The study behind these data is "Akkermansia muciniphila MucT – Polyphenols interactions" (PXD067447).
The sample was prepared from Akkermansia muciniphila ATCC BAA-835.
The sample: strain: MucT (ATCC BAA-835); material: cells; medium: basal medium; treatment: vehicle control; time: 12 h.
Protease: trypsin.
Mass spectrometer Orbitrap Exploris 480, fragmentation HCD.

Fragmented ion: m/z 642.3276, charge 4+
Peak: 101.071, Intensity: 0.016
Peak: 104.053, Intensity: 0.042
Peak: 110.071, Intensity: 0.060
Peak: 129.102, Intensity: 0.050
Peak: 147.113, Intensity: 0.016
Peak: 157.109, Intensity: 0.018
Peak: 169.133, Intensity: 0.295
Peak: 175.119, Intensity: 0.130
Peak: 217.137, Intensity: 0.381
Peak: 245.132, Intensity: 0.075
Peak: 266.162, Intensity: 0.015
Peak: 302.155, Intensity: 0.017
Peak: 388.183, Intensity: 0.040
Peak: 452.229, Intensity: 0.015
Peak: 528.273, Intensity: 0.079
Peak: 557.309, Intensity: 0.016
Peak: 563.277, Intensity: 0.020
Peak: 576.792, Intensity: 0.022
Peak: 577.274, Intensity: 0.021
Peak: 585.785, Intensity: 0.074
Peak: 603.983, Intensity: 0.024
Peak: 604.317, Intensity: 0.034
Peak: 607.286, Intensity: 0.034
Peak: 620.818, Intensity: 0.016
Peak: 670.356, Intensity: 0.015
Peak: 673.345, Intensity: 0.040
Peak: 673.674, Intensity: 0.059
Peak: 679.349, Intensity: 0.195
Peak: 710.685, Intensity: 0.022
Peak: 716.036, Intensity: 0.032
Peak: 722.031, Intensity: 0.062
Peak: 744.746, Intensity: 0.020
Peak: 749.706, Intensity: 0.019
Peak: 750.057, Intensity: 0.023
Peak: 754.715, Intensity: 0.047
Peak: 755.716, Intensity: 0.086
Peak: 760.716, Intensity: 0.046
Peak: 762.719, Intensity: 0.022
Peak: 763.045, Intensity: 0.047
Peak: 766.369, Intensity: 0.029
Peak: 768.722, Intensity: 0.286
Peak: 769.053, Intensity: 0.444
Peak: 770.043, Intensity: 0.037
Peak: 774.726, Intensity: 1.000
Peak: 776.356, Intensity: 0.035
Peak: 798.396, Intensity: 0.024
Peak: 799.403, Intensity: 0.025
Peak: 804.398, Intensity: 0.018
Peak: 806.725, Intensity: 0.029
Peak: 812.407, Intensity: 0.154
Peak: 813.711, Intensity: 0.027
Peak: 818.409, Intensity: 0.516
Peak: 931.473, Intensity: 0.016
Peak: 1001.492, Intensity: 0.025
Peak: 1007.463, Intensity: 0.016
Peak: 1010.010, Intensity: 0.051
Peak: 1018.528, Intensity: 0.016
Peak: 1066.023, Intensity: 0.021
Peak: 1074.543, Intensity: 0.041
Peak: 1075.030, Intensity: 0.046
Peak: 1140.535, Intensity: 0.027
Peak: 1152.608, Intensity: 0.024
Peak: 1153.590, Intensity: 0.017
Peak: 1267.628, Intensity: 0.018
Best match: IMGTQPEGIRLAEDREYFRER (0.90)
Molecular formula: C110H176N34O35S
Calculated monoisotopic mass: 2565.2758 Da
Explained intensity: 55%
Cleavages seen: 9 of 20
Observed mass: 2565.281 Da
Annotation:
101.071 → imm. Q
104.053 → imm. M
157.109 → y1-H2O
175.119 → y1
217.137 → a2
245.132 → b2
302.155 → b3
528.273 → y7^2
577.274 → y8-NH3^2
585.785 → y8^2
603.983 → y14^3
604.317 → y14^3 13C
679.349 → y16^3
722.031 → y17^3
755.716 → y18^3
774.726 → y19^3
818.409 → y20^3
1010.010 → y16-NH3^2
1018.528 → y16^2